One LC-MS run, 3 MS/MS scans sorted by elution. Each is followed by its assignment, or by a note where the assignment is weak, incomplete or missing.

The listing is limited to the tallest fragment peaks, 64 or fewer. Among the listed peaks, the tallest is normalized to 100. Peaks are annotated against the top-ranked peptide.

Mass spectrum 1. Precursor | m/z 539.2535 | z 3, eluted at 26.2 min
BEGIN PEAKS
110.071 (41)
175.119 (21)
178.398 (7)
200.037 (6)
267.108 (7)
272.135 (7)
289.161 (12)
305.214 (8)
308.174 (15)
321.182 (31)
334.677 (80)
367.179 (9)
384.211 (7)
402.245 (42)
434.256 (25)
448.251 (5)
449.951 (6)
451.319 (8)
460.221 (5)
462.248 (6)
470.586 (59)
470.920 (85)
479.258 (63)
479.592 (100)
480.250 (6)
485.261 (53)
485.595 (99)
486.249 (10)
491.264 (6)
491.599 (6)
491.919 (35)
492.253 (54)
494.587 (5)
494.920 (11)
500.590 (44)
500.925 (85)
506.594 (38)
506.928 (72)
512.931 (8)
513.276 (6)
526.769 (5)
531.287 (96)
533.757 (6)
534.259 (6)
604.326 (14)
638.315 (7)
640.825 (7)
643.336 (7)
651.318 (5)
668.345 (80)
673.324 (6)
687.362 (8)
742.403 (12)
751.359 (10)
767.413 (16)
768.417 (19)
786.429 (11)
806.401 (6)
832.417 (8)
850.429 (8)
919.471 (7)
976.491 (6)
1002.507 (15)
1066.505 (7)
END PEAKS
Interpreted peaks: {"175.119": "y1 +R", "289.161": "y2 +N", "402.245": "y3 +L", "531.287": "y4 +E", "668.345": "y5 +H", "334.677": "y5++", "767.413": "y6 +V", "384.211": "y6++", "434.256": "b1 +(+304.21)-E", "272.135": "y2-NH3", "513.276": "y4-H2O", "651.318": "y5-NH3", "604.326": "b3-H3PO4", "751.359": "b4-H3PO4", "850.429": "b5-H3PO4", "506.594": "p-H3PO4+++", "479.258": "VHEL internal", "110.071": "immonium H", "305.214": "tag ion"}
Assignment: (+304.21)-ETS(+79.97)M(+15.99)VHELNR
Est. probability: 0.65
Also possible: (+304.21)-ET(+79.97)SM(+15.99)VHELNR, 0.35
Same sequence; the site is what is uncertain.
Protein match: Protein transport protein Sec61 subunit alpha isoform 1 (SEC61A1, P61619); Neutral mass: 1614.739 Da

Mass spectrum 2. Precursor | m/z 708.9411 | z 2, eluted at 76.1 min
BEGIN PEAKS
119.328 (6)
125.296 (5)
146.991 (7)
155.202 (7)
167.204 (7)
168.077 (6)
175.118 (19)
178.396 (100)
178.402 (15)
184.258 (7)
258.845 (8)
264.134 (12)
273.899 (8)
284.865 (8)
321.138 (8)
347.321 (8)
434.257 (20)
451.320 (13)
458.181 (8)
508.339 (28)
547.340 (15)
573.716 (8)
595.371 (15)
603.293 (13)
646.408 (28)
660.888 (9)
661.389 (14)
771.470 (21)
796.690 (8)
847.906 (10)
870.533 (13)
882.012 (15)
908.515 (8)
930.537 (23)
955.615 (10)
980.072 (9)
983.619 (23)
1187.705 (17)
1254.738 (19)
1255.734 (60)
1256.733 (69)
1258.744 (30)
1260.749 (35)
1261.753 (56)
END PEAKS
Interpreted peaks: {"175.118": "y1 +R", "771.470": "y7", "870.533": "y8 +V", "983.619": "y9 +I", "434.257": "b1 +(+304.21)-E", "547.340": "b2 +I", "646.408": "b3 +V", "955.615": "b6 +PVL"}
Assignment: (+304.21)-EIVPVLVSTR
Est. probability: 0.85
Also possible: none of these, 0.15
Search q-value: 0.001; Protein match: Acetyl-CoA acetyltransferase, cytosolic (ACAT2, Q9BWD1); Neutral mass: 1415.868 Da

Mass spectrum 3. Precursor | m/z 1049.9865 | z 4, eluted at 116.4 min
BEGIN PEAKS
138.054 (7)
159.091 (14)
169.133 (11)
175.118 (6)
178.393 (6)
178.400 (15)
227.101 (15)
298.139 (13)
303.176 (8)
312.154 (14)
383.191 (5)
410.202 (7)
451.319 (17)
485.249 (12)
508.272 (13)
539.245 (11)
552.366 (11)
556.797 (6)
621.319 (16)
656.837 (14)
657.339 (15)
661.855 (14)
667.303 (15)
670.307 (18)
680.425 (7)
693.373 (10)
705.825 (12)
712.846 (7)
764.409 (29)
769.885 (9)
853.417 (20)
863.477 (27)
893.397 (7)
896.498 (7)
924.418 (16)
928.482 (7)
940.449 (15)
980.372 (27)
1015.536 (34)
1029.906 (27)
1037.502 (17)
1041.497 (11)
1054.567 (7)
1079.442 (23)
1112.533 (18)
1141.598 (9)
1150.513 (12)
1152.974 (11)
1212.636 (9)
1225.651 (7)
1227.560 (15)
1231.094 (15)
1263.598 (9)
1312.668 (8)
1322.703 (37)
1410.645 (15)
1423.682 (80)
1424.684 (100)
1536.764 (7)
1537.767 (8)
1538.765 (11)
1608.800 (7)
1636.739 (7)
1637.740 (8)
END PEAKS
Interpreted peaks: {"175.118": "y1 +R", "303.176": "y2 +Q", "928.482": "y9", "1225.651": "y12 +PSI", "1322.703": "y13 +P", "661.855": "y13++", "980.372": "b14++", "1029.906": "b15++ +V", "1079.442": "b16++ +V", "1152.974": "b17++ +F"}
Assignment: (+304.21)-SRNS(+79.97)PVEDDDDDDDVVFIESIQPPSISAPAIADQR
Est. probability: 0.75
Also possible: (+304.21)-S(+79.97)RNSPVEDDDDDDDVVFIESIQPPSISAPAIADQR, 0.05; none of these, 0.20
Same sequence; the site is what is uncertain.
Neutral mass: 4195.917 Da

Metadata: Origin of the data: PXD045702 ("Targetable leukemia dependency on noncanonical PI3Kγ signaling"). Sample: Homo sapiens. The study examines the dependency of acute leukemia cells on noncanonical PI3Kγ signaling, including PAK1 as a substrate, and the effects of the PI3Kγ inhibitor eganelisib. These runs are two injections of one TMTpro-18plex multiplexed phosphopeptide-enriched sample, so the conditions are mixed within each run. The sample: extract: phosphopeptide enrichment (Fe-NTA). The digesting enzyme was trypsin. Fragmentation by HCD; spectra measured on Orbitrap Fusion Lumos.